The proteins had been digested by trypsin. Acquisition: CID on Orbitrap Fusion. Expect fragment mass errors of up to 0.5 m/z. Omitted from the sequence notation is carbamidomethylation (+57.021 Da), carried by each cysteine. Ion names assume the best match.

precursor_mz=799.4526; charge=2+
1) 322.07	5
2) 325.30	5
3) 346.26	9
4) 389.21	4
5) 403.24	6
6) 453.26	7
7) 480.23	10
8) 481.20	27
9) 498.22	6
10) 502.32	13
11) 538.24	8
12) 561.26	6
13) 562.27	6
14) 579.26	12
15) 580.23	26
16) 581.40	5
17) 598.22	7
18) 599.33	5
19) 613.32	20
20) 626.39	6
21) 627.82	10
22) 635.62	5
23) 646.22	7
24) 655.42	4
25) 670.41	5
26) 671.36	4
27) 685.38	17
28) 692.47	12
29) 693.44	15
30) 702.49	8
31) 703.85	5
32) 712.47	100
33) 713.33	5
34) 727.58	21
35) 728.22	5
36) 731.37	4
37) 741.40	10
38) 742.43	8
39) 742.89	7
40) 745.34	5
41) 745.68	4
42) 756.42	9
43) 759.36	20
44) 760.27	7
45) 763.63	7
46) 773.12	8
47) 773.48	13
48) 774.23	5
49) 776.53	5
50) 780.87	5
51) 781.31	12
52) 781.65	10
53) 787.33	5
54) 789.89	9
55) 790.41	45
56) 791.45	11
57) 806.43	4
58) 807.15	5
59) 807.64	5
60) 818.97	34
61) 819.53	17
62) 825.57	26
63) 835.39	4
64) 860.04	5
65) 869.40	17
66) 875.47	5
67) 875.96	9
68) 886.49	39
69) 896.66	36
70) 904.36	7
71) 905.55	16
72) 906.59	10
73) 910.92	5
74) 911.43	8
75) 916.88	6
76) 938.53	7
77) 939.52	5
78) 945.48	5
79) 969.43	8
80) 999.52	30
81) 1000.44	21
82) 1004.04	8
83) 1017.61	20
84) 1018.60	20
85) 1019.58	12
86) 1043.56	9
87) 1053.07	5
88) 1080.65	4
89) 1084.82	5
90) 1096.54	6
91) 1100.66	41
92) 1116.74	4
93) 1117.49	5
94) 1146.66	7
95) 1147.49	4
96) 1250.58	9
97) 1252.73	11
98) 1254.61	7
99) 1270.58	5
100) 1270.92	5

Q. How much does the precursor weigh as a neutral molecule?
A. Computed: 1596.891 Da. Method: (m/z − 1.00728) × 2.

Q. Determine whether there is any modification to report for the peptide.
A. Nope.

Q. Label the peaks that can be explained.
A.
- y3 +AQK, 346.26
- y5 +GV, 502.32
- y7 +PI, 712.47
- y8 +I, 825.57
- y9 +A, 896.66
- y10 +F, 1043.56
- y11 +G, 1100.66
- b6, 498.22
- b8 +GF, 702.49
- b9 +A, 773.48
- b10 +I, 886.49
- b14, 1252.73
- b6-18, 480.23
- b6-17, 481.20
- b7-17, 538.24
- b8-17, 685.38
- b9-17, 756.42
- b10-17, 869.40
- parent-18(2+), 790.41
- y7 M+1, 713.33

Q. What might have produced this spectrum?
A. ANAAGIGFAIPIGVAQK
Confidence: high, 99%

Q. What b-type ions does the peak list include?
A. b6, b8, b9, b10 and b14.

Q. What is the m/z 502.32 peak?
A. The annotation at m/z 502.32 is y5, which stands for the last 5 residues (GVAQK), charge 1+.

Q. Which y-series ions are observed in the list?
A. y3, y5, y7, y8, y9, y10 and y11.

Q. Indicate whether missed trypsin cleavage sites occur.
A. The peptide contains none.